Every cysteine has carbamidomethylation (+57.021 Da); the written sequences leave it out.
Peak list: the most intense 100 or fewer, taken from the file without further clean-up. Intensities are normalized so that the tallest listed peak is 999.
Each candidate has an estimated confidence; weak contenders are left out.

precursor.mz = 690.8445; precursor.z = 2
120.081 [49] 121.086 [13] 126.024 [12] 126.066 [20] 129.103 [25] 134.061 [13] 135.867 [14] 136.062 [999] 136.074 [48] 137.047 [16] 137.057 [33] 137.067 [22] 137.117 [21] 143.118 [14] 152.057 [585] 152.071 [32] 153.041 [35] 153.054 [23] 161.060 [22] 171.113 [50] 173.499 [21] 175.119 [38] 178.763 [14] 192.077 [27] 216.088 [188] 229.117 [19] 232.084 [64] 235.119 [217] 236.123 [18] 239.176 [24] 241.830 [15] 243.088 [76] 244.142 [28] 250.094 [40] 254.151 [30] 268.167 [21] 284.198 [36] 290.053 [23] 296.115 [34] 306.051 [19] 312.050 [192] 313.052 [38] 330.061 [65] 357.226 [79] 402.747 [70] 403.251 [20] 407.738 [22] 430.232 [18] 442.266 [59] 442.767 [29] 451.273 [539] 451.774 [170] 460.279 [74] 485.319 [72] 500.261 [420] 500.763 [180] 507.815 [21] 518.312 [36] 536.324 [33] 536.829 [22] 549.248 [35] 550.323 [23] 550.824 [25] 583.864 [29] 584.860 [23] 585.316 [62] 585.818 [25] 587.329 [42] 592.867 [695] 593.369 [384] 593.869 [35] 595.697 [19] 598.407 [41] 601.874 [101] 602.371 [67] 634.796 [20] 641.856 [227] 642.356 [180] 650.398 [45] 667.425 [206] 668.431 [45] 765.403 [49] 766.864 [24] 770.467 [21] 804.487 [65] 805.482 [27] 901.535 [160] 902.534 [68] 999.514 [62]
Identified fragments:
y1	175.119
y8^2	549.248
b2	171.113
b3	284.198
b5	518.312
y2-98	244.142
y3-98	357.226
y4-98	485.319
y5-98	598.407
y6-98	765.403
y8-98	999.514
y8-98^2	500.261
y10-98^2	585.316
b6-98	587.329
a2	143.118
precursor-98^2	641.856
y8-98^2 M+1	500.763
y10-98^2 M+1	585.818
precursor-98^2 M+1	642.356
Candidate peptides:
- IGLPHS[+79.9663]IKLS[+79.9663]R	confident, 99%
Elemental formula: C55H99N17O20P2
Calculated mass: 1379.6728 Da
Precursor mass error: +1.2 ppm
Explained intensity: 21%
Precursor neutral mass: 1379.674 Da

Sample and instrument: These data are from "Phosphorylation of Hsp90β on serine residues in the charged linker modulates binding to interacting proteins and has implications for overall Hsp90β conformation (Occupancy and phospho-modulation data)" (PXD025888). In terms of species, the sample is from Homo sapiens. Spectrometer: Orbitrap Fusion.